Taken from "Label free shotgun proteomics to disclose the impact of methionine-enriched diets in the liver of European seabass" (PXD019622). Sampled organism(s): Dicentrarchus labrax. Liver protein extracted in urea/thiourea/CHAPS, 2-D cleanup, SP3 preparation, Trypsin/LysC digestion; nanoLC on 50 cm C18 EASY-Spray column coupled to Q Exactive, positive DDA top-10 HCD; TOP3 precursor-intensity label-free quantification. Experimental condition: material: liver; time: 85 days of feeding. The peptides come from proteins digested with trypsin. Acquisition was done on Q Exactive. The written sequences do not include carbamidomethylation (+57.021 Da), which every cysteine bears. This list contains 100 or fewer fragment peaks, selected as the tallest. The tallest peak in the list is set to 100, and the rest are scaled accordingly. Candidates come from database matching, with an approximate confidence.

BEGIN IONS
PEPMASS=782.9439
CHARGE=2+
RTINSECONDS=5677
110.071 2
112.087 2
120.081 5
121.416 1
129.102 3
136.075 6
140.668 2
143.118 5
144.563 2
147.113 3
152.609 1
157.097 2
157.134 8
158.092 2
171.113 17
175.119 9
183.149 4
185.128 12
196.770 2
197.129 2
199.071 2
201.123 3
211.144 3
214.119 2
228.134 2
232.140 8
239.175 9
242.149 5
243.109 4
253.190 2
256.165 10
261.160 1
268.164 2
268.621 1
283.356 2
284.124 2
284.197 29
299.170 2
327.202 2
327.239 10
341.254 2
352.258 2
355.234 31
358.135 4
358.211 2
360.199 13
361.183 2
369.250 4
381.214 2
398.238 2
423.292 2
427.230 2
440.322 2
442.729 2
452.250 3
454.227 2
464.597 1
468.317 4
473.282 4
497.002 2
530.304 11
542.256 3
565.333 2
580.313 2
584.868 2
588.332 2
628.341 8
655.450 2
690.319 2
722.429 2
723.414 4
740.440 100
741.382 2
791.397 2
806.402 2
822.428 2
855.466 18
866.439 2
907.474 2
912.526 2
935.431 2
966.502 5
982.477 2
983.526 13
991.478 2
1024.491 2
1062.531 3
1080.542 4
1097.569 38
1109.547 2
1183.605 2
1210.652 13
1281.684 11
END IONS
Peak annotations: 175.119 is y1 +R | 232.140 is y2 +G | 360.199 is y3 +Q | 473.282 is y4 +I | 530.304 is y5 +G | 740.440 is y7 +PL | 855.466 is y8 +D | 983.526 is y9 +Q | 1097.569 is y10 +N | 1210.652 is y11 +I | 1281.684 is y12 +A | 171.113 is b2 +VA | 284.197 is b3 +I | 355.234 is b4 +A | 468.317 is b5 +I | 158.092 is y1-NH3 | 723.414 is y7-NH3 | 966.502 is y9-NH3 | 1080.542 is y10-NH3 | 565.333 is b6-NH3 | 143.118 is a2 | 327.239 is a4 | 440.322 is a5 | 157.134 is int(AI-CO) | 183.149 is int(PL-CO) | 185.128 is int(AI) | 211.144 is int(PL) | 228.134 is int(IN) | 242.149 is int(IQ) | 243.109 is int(NQ) | 256.165 is int(AIA) | 268.164 is int(PLG) | 299.170 is int(AIN) | 358.135 is int(NQD) | 369.250 is int(AIAI) | 427.230 is int(AINQ) | 454.227 is int(QDPL) | 112.087 is imm. R-NH3
Best candidate: VAIAINQDPLGIQGR
Estimated confidence: firm
Runners-up: -
Monoisotopic mass: 1563.8733 Da
Error: -0.0 ppm
Source protein: Alpha-galactosidase (LOC127367454, A0A8C4HQQ1)
Measured neutral mass: 1563.873 Da
Order taken from the database: V1-A2, P9-L10